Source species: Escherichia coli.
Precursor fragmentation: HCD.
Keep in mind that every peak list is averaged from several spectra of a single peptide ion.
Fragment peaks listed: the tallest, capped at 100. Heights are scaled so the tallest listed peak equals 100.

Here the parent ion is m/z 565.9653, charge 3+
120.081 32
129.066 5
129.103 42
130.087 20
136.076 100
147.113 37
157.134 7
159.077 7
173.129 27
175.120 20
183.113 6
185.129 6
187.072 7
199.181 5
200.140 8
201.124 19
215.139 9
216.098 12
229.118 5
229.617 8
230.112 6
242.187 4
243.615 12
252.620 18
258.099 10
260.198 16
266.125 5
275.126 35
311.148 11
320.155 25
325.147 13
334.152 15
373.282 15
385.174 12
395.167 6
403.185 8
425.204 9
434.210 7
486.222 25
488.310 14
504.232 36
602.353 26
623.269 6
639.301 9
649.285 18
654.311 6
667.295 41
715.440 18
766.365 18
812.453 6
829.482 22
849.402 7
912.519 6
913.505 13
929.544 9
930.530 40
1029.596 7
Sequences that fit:
1. HHQTYVTNLNN(deam)LIK [0.95]
Elemental formula: C75H118N22O23; Calculated monoisotopic mass: 1694.8740 Da; Explained intensity: 80%; From protein: Superoxide dismutase [Fe] (sodB, P0AGD3); Residues: 31-44; Organism: Escherichia coli; Order not shown by the fragments: none
Ion assignments: 129.103 -> y(1)-H2O+, 130.087 -> y(1)-NH3+, 136.076 -> Y immonium, 147.113 -> y(1)+, 173.129 -> internal VT-CO, 183.113 -> internal VT-H2O, 201.124 -> internal VT, 216.098 -> internal TN, 229.118 -> internal N(deam)L, 230.112 -> internal QT, 242.187 -> y(2)-H2O+, 243.615 -> b(4)-H2O++, 252.620 -> b(4)++, 260.198 -> y(2)+, 266.125 -> internal HQ, 275.126 -> b(2)+, 325.147 -> b(5)-H2O++, 334.152 -> b(5)++, 373.282 -> y(3)+, 385.174 -> b(3)-H2O+, 403.185 -> b(3)+, 425.204 -> b(7)-H2O++, 434.210 -> b(7)++, 486.222 -> b(4)-H2O+, 488.310 -> y(4)+, 504.232 -> b(4)+, 602.353 -> y(5)+, 639.301 -> a(5)+, 649.285 -> b(5)-H2O+, 667.295 -> b(5)+, 715.440 -> y(6)+, 766.365 -> b(6)+, 812.453 -> y(7)-NH3+, 829.482 -> y(7)+, 849.402 -> b(7)-H2O+, 912.519 -> y(8)-H2O+, 913.505 -> y(8)-NH3+, 930.530 -> y(8)+, 1029.596 -> y(9)+